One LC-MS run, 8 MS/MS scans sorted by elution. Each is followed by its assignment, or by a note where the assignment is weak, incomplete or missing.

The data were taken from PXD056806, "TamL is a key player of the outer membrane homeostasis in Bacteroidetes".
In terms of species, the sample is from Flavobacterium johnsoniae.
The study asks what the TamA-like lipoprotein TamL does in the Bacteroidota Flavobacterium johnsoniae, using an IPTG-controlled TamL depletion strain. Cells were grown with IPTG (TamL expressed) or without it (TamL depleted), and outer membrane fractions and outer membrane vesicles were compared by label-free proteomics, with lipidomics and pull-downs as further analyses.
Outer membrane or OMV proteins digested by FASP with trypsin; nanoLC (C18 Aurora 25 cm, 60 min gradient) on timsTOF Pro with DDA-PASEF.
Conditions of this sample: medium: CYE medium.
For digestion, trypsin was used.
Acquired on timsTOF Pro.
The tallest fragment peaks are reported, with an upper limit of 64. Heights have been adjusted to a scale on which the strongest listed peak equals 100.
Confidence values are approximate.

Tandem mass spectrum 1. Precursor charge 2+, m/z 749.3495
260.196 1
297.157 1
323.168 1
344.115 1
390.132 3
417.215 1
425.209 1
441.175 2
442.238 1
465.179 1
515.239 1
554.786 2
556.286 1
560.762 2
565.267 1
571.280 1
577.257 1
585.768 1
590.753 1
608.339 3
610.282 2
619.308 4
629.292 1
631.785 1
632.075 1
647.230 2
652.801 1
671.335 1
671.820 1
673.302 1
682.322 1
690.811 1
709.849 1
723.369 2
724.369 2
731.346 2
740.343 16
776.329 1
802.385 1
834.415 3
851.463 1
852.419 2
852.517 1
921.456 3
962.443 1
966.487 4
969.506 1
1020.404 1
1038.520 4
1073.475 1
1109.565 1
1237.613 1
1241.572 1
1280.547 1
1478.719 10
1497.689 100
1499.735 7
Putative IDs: {"EMEAADKDFAATAK": 0.90}
Modifications: none
Chemical formula: C63H100N16O24S
Backbone bonds with an ion: 7 of 13
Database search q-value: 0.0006
Termini: one end was not made by the enzyme
Assigned peaks: [(1497.69, "precursor"), (740.34, "precursor-18^2+"), (619.31, "y12^2+"), (966.49, "y9"), (390.13, "b3"), (608.34, "y6"), (647.23, "b6"), (554.79, "y11^2+"), (723.37, "y7"), (1020.40, "b9-17"), (1237.61, "y12"), (1280.55, "b12"), (851.46, "y8")]

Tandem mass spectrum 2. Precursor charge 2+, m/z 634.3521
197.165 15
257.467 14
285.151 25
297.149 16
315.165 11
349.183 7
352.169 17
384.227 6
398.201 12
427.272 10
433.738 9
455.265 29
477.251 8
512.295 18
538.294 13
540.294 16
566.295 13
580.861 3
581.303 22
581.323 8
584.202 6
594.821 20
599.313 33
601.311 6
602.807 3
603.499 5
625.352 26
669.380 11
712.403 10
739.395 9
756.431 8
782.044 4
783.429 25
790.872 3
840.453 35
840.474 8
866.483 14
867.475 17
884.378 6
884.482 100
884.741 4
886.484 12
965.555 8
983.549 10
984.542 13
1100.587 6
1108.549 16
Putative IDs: {"AVNVTAISGPAT[Dehydrated]GK": 0.80, "something unlisted": 0.20}
Assigned peaks: [(884.48, "y10"), (599.31, "y7"), (455.27, "y5"), (625.35, "precursor-18^2+"), (285.15, "b3"), (783.43, "y9"), (581.30, "y7-18"), (540.29, "y12-18^2+"), (866.48, "y10-18"), (538.29, "b6-18"), (315.17, "int. NVT"), (983.55, "y11"), (712.40, "y8"), (739.40, "b8-17"), (433.74, "y10-18^2+"), (965.56, "y11-18"), (756.43, "b8"), (384.23, "b4")]

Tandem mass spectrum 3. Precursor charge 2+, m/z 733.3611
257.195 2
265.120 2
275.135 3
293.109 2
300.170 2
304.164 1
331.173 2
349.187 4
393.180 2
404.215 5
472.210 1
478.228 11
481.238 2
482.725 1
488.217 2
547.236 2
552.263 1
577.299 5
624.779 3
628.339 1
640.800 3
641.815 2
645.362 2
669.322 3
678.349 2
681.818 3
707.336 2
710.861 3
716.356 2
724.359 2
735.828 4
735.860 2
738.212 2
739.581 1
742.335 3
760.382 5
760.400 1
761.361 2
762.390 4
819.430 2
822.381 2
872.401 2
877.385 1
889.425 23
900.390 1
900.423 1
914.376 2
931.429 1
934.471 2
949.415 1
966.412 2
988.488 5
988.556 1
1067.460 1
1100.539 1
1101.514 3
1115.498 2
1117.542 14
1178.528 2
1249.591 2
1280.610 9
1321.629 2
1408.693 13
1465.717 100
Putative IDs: {"GKYEVEDQIDAAK": 0.99}
Modifications: none
Chemical formula: C63H100N16O24
Backbone bonds with an ion: 10 of 12
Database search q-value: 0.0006
Termini: one end was not made by the enzyme
Assigned peaks: [(1465.72, "precursor"), (889.43, "y8"), (1117.54, "y10"), (1408.69, "y12"), (478.23, "b4"), (1280.61, "y11"), (988.49, "y9"), (760.38, "y7"), (404.22, "y4"), (577.30, "b5"), (349.19, "b3"), (624.78, "b11^2+"), (640.80, "y11^2+"), (331.17, "b3-18"), (872.40, "y8-17"), (645.36, "y6"), (724.36, "precursor-18^2+"), (949.42, "b8"), (931.43, "b8-18"), (628.34, "y6-17")]

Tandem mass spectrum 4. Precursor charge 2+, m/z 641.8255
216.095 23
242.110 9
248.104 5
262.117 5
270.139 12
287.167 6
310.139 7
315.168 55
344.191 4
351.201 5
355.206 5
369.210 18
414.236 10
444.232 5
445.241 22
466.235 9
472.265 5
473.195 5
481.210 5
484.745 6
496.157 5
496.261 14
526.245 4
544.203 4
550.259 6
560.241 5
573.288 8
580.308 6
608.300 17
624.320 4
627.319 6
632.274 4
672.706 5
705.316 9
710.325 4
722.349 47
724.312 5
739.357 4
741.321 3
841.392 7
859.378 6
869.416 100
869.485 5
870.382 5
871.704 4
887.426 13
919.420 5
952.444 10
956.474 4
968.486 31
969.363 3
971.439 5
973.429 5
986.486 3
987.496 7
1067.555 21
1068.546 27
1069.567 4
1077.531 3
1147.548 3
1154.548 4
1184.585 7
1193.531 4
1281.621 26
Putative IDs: {"TNVVFNYTNT[Dehydrated]K": 0.65, "TNVVFNYT[Dehydrated]NTK": 0.20}
Same sequence; the site is what is uncertain.
Assigned peaks (top candidate): [(869.42, "y7"), (315.17, "b3"), (722.35, "y6"), (968.49, "y8"), (216.10, "b2"), (445.24, "y4"), (1067.56, "y9"), (608.30, "y5"), (414.24, "b4"), (705.32, "y6-17"), (484.75, "y8^2+"), (262.12, "int. FN"), (344.19, "y3")]

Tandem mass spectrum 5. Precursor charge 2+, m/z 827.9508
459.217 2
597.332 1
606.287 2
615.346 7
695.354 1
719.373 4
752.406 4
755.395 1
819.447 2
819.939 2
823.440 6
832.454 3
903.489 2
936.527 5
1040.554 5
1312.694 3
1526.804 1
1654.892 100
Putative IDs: {"TGGKDFIIAHPSANVK": 0.90}
Modifications: none
Chemical formula: C74H119N21O22
Backbone bonds with an ion: 6 of 15
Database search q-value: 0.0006
Termini: one end was not made by the enzyme
Assigned peaks: [(1654.89, "precursor"), (615.35, "y6"), (823.44, "y8"), (936.53, "y9"), (1040.55, "b10"), (752.41, "y7"), (719.37, "b7"), (832.45, "b8"), (459.22, "b5"), (606.29, "b6"), (903.49, "b9"), (597.33, "y6-18")]

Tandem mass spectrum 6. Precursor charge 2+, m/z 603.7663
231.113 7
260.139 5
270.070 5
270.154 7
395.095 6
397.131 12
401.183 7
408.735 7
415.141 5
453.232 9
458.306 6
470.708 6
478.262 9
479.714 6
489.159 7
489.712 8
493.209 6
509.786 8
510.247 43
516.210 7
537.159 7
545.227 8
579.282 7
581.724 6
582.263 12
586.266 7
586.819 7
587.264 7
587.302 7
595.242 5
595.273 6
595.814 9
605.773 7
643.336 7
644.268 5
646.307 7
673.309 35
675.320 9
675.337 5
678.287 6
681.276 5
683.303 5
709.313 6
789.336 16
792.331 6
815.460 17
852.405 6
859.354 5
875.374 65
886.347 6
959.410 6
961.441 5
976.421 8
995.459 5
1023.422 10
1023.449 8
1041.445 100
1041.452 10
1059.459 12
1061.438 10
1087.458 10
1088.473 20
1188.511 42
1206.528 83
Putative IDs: {"FT[Dehydrated]TSDYGMFR": 0.85, "something unlisted": 0.15}
Modifications: dehydration on T2
Chemical formula: C55H75N13O16S
Backbone bonds with an ion: 6 of 9
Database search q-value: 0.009
Assigned peaks: [(1041.45, "y9-18"), (1206.53, "precursor"), (875.37, "y7"), (510.25, "y4"), (673.31, "y5"), (1059.46, "y9"), (453.23, "y3"), (976.42, "y8"), (401.18, "b4-18"), (231.11, "b2"), (516.21, "b5-18"), (479.71, "y8-18^2+")]

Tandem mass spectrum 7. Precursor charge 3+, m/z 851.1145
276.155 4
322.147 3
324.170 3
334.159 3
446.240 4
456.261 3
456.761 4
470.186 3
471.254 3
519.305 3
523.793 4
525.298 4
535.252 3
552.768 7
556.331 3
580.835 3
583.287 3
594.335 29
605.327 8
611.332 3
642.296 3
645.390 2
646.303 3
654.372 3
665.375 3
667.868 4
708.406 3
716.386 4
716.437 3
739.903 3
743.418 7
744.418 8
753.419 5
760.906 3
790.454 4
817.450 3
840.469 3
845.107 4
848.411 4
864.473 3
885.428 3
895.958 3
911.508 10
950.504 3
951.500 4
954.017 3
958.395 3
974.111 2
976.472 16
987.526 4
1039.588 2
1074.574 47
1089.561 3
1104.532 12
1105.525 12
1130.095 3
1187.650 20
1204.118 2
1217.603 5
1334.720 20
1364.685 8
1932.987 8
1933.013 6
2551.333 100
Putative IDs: {"AISRPFAPAYIFLGAGAENSNKEK": 0.90}
Modifications: none
Chemical formula: C116H179N31O34
Backbone bonds with an ion: 11 of 23
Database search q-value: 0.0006
Termini: one end was not made by the enzyme
Assigned peaks: [(2551.33, "precursor"), (1074.57, "b10"), (594.34, "b11^2+"), (1334.72, "b12"), (1187.65, "b11"), (976.47, "y9"), (1104.53, "y11"), (911.51, "b9"), (605.33, "y5"), (1364.69, "y13"), (744.42, "b14-17^2+"), (552.77, "y11^2+"), (743.42, "b7"), (1217.60, "y12"), (848.41, "y7"), (667.87, "b12^2+"), (276.16, "y2"), (845.11, "precursor-18^3+"), (456.76, "b9^2+ isotope"), (456.26, "b9^2+"), (895.96, "y17-18^2+"), (840.47, "b8"), (654.37, "b6-18"), (1130.10, "b22-17^2+")]

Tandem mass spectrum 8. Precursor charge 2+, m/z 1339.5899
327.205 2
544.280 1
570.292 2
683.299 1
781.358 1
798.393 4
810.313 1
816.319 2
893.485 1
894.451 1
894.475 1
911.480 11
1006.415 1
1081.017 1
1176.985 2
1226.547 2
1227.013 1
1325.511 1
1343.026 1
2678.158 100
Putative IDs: {"NLVQDVELPQFDFC[Carbamidomethyl]YC[Carbamidomethyl]DEC[Carbamidomethyl]VK": 0.90}
Modifications: carbamidomethylation on C14, carbamidomethylation on C16 and carbamidomethylation on C19
Chemical formula: C116H172N28O39S3
Backbone bonds with an ion: 5 of 20
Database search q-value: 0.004
Termini: one end was not made by the enzyme
Assigned peaks: [(2678.16, "precursor"), (911.48, "b8"), (798.39, "b7"), (570.29, "b5"), (327.21, "b3"), (781.36, "b7-17"), (893.49, "b8-18"), (810.31, "y6"), (894.45, "b8-17")]